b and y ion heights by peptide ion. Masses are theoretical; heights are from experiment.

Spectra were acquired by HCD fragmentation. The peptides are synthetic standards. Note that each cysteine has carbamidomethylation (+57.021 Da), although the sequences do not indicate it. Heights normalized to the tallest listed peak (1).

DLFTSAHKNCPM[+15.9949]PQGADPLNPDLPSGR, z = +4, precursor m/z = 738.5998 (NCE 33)
175.1190 = 0.094 y1
208.6162 = 0.046 y4^2
229.1183 = 0.178 b2
232.1404 = 0.021 y2
265.1583 = 0.010 y5^2
319.1725 = 0.075 y3
371.1981 = 0.404 y7^2
376.1867 = 0.092 b3
416.2252 = 0.887 y4
428.2196 = 0.056 y8^2
477.2344 = 0.049 b4
529.3093 = 1.000 y5
564.2664 = 0.025 b5
587.7691 = 0.011 b10^2
626.3200 = 0.022 y12^2
635.3035 = 0.021 b6
636.2955 = 0.014 b11^2
644.3362 = 0.257 y6
709.8132 = 0.048 b12^2
741.3890 = 0.953 y7
758.3396 = 0.026 b13^2
772.3624 = 0.072 b7
808.3633 = 0.013 b22^3
822.3689 = 0.081 b14^2
840.9041 = 0.011 y16^2
850.8796 = 0.027 b15^2
855.4319 = 0.335 y8
859.4042 = 0.011 y24^3
886.3982 = 0.092 b16^2
889.4305 = 0.025 y17^2
900.4574 = 0.038 b8
908.4270 = 0.015 y25^3
943.9116 = 0.490 b17^2
968.5160 = 0.016 y9
1014.5003 = 0.021 b9
1048.9801 = 0.024 b19^2
1174.5310 = 0.052 b10
1418.6191 = 0.067 b12

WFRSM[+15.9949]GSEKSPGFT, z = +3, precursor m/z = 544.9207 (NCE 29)
120.0655 = 1.000 y1
267.1339 = 0.182 y2
324.1554 = 0.005 y3
334.1550 = 0.029 b2
362.6654 = 0.022 b5^2
391.1761 = 0.019 b6^2
421.2082 = 0.270 y4
434.6922 = 0.014 b7^2
455.2193 = 0.008 y9^2
508.2402 = 0.067 y5
563.2609 = 0.043 b9^2
577.2881 = 0.023 b4
606.7770 = 0.123 b10^2
636.3351 = 0.048 y6
650.3035 = 0.266 y12^2
655.3033 = 0.053 b11^2
683.8141 = 0.412 b12^2
723.8377 = 0.632 y13^2
757.3483 = 0.320 b13^2
765.3777 = 0.052 y7
781.3450 = 0.024 b6
852.4098 = 0.014 y8
868.3770 = 0.035 b7
909.4312 = 0.027 y9
997.4196 = 0.092 b8
1125.5146 = 0.030 b9
1212.5466 = 0.012 b10

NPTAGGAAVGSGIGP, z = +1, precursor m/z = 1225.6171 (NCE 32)
116.0706 = 0.057 y1
173.0921 = 0.191 y2
212.1030 = 0.316 b2
286.1761 = 0.044 y3
313.1506 = 0.171 b3
343.1976 = 0.027 y4
384.1878 = 0.303 b4
430.2296 = 0.033 y5
441.2092 = 0.162 b5
487.2511 = 0.089 y6
498.2307 = 0.210 b6
569.2678 = 0.758 b7
586.3195 = 0.117 y7
640.3049 = 1.000 b8
657.3566 = 0.046 y8
739.3734 = 0.437 b9
796.3948 = 0.088 b10
883.4268 = 0.059 b11
940.4483 = 0.107 b12
1053.5323 = 0.092 b13
1110.5538 = 0.047 b14
1111.5742 = 0.055 y14

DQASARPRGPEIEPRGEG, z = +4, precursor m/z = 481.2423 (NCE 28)
244.0928 = 0.082 b2
258.1323 = 0.033 y5^2
315.1299 = 0.008 b3
322.6536 = 0.003 y6^2
379.1956 = 0.003 y7^2
389.1951 = 0.006 b11^3
418.2045 = 0.003 y4
469.9040 = 0.005 b13^3
470.2414 = 0.007 b9^2
507.6024 = 0.016 y14^3
515.2573 = 0.229 y5
536.6132 = 0.147 y15^3
554.2886 = 0.031 b15^3
560.2922 = 1.000 y16^3
573.2958 = 0.004 b16^3
583.2891 = 0.103 b11^2
602.9783 = 0.062 y17^3
616.3100 = 0.008 b17^3
639.8311 = 0.062 b12^2
644.2998 = 0.028 y6
647.3309 = 0.013 y12^2
704.3524 = 0.012 b13^2
757.3839 = 0.007 y7

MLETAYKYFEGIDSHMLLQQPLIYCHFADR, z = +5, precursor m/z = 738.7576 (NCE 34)
175.1190 = 0.598 y1
181.0951 = 0.092 y3^2
245.1318 = 0.980 b2
290.1459 = 0.089 y2
323.1588 = 0.217 y5^2
361.1830 = 0.250 y3
374.1744 = 0.188 b3
403.1741 = 0.163 y6^2
431.2133 = 0.071 y10^3
475.2221 = 0.028 b4
484.7058 = 0.299 y7^2
508.2514 = 0.458 y4
541.2478 = 0.259 y8^2
546.2592 = 0.063 b5
597.7899 = 0.069 y9^2
645.3104 = 0.500 y5
646.3162 = 0.822 y10^2
681.3415 = 0.027 y16^3
710.3455 = 0.133 y11^2
710.3522 = 0.133 y17^3
774.3748 = 0.028 y12^2
805.3410 = 0.513 y6
830.9169 = 0.050 y13^2
848.4105 = 0.031 y21^3
870.4308 = 0.037 b22^3
887.4589 = 0.049 y14^2
893.4113 = 0.175 b15^2
952.9791 = 0.049 y15^2
968.4043 = 1.000 y7
1000.4808 = 0.060 b8
1015.4735 = 0.100 b17^2
1065.0245 = 0.029 y17^2
1072.0156 = 0.069 b18^2
1072.5195 = 0.055 y26^3
1081.4884 = 0.575 y8
1194.5724 = 0.161 y9
1291.6252 = 0.594 y10
1419.6838 = 0.093 y11
1547.7423 = 0.031 y12

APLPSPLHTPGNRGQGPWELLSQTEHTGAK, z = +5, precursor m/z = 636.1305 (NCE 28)
147.1128 = 0.138 y1
169.0972 = 1.000 b2
275.1714 = 0.068 y3
282.1812 = 0.321 b3
372.1878 = 0.065 y7^2
376.2191 = 0.121 y4
407.2345 = 0.073 b8^2
436.2170 = 0.039 y8^2
457.7584 = 0.042 b9^2
479.7331 = 0.259 y9^2
513.2780 = 0.164 y5
536.2751 = 0.163 y10^2
592.8171 = 0.096 y11^2
621.9919 = 0.029 b18^3
642.3206 = 0.200 y6
657.3384 = 0.041 y12^2
665.0062 = 0.117 b19^3
665.6729 = 0.095 y18^3
676.4028 = 0.044 b7
698.3782 = 0.050 b14^2
722.6944 = 0.036 y20^3
743.3682 = 0.544 y7
750.3781 = 0.040 y13^2
755.0453 = 0.294 y21^3
788.7279 = 0.119 y22^3
798.9045 = 0.061 y14^2
827.4152 = 0.040 y15^2
834.4142 = 0.137 y23^3
871.4268 = 0.207 y8
904.4598 = 0.240 y25^3
919.9552 = 0.046 y17^2
932.4843 = 0.076 b18^2
933.4705 = 0.083 y26^3
934.4755 = 0.042 b26^3
958.4589 = 0.735 y9
965.8214 = 0.047 y27^3
997.0056 = 0.107 b19^2
998.0058 = 0.068 y18^2
1053.5476 = 0.065 b20^2
1071.5430 = 0.171 y10
1132.0643 = 0.069 y21^2
1184.6270 = 0.057 y11

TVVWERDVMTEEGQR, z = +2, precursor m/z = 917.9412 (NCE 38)
175.1190 = 0.998 y1
201.1234 = 1.000 b2
300.1918 = 0.239 b3
360.1990 = 0.812 y3
489.2416 = 0.297 y4
610.7880 = 0.258 y10^2
719.3318 = 0.125 y6
768.3490 = 0.174 y12^2
850.3723 = 0.346 y7
886.4418 = 0.395 b7
949.4407 = 0.437 y8
1064.4677 = 0.465 y9
1116.5507 = 0.188 b9
1217.5983 = 0.146 b10
1346.6409 = 0.315 b11
1475.6835 = 0.221 b12

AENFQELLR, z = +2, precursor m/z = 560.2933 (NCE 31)
175.1190 = 0.232 y1
201.0870 = 0.494 b2
288.2030 = 0.175 y2
315.1299 = 0.217 b3
329.6978 = 0.006 y5^2
401.2871 = 0.208 y3
403.2320 = 0.041 y6^2
460.2534 = 0.007 y7^2
462.1983 = 0.060 b4
530.3297 = 0.473 y4
658.3882 = 0.735 y5
719.2995 = 0.006 b6
805.4567 = 0.585 y6
919.4996 = 1.000 y7
1048.5422 = 0.028 y8

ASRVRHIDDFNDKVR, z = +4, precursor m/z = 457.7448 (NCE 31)
158.0924 = 0.009 b3^2
159.0764 = 0.004 b2
175.1190 = 0.115 y1
201.6448 = 0.042 y3^2
236.4735 = 0.002 b6^3
259.1583 = 0.052 y4^2
274.1874 = 0.272 y2
285.6772 = 0.030 b5^2
312.5105 = 0.030 b8^3
315.1775 = 0.010 b3
316.1797 = 0.038 y5^2
350.8528 = 0.131 b9^3
354.2066 = 0.032 b6^2
389.7140 = 0.146 y6^2
399.8756 = 0.004 b10^3
402.2823 = 0.157 y3
410.7487 = 0.024 b7^2
420.2107 = 0.012 y10^3
437.8899 = 0.008 b11^3
447.2274 = 0.037 y7^2
468.2621 = 0.162 b8^2
504.7409 = 0.017 y8^2
517.3093 = 0.176 y4
525.7756 = 1.000 b9^2
551.9534 = 0.015 b14^3
561.2829 = 0.013 y9^2
570.3470 = 0.014 b5
599.3098 = 0.165 b10^2
629.8124 = 0.010 y10^2
631.3522 = 0.067 y5
656.3312 = 0.077 b11^2
713.8447 = 0.066 b12^2
777.8922 = 0.003 b13^2
778.4206 = 0.007 y6
1008.4745 = 0.005 y8

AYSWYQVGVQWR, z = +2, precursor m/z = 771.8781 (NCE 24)
175.1190 = 0.068 y1
235.1077 = 0.139 b2
322.1397 = 0.156 b3
361.1983 = 0.159 y2
436.7405 = 0.013 y7^2
489.2568 = 0.315 y3
508.2191 = 0.112 b4
518.2722 = 0.044 y8^2
588.3253 = 0.125 y4
611.3118 = 0.126 y9^2
645.3467 = 1.000 y5
654.8278 = 0.111 y10^2
671.2824 = 0.084 b5
736.3595 = 0.024 y11^2
744.4152 = 0.501 y6
799.3409 = 0.088 b6
872.4737 = 0.624 y7
898.4094 = 0.162 b7
955.4308 = 0.044 b8
1035.5370 = 0.650 y8
1054.4993 = 0.056 b9
1182.5579 = 0.025 b10
1221.6163 = 0.133 y9
1308.6484 = 0.181 y10
1368.6372 = 0.012 b11